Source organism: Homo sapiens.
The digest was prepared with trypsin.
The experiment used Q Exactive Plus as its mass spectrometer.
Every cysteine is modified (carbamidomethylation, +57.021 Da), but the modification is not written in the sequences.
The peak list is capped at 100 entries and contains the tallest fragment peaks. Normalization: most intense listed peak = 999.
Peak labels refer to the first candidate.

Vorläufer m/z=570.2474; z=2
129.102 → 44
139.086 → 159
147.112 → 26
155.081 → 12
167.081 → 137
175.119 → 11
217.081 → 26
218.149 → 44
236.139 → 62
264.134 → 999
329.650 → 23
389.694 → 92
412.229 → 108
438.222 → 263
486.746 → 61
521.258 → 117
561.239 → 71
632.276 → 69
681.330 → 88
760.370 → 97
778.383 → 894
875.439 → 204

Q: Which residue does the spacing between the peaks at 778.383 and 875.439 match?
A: The two peaks differ by 97.056; this matches proline (P), residue mass 97.053.

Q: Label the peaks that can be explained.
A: y1 +K at 147.112, y2 +A at 218.149, y4 +GH at 412.229, y5^2 +D at 264.134, y7 +GP at 681.330, y8 +P at 778.383, y8^2 at 389.694, y9 +P at 875.439, y9^2 at 438.222, y10^2 +P at 486.746, y1-18 at 129.102, y8-18 at 760.370, b2-98 at 167.081, precursor-98^2 at 521.258, precursor-18^2 at 561.239, internal PG at 155.081

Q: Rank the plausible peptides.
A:
1) S(+79.97)PPPGPDGHAK 99%

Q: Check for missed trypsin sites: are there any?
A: Count: 0.